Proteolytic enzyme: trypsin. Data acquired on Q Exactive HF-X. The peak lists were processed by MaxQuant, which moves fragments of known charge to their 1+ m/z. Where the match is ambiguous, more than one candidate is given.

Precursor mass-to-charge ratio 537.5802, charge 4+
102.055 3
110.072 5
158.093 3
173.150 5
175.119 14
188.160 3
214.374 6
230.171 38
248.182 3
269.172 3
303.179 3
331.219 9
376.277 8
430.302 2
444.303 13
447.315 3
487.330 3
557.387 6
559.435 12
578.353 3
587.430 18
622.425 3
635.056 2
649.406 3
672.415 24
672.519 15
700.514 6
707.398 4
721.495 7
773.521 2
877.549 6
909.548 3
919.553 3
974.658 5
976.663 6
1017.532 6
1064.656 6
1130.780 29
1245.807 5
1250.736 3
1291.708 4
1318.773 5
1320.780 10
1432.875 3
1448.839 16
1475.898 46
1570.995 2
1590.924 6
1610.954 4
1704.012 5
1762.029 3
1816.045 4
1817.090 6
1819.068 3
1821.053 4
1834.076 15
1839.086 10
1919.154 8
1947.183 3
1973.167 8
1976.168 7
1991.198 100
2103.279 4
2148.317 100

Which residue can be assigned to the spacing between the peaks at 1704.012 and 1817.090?
The difference is 113.078, which corresponds to leucine or isoleucine (L/I), residue mass 113.084.

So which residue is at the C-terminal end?
Arginine, R.

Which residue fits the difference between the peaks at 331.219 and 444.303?
Peak-to-peak difference 113.084; matches leucine or isoleucine (L/I), residue mass 113.084.

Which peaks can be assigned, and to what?
175.119  y1
303.179  y3
773.521  y5
1130.780  y6
1245.807  y7
1475.898  y9
1590.924  y10
1704.012  y11
1817.090  y12
331.219  b1
444.303  b2
557.387  b3
672.415  b4
1017.532  b7
158.093  y1-NH3
102.055  immonium E
230.171  tag ion

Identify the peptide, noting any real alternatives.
{"(+229.16)-TLLDTEDK(+229.16)LK(+229.16)GAR": "confident"}

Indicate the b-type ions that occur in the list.
b1, b2, b3, b4 and b7.

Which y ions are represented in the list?
y1, y3, y5, y6, y7, y9, y10, y11 and y12.

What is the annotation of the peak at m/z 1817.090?
m/z 1817.090 is due to y12, that is, the last 12 residues (LLDTEDKLKGAR), charge 1+.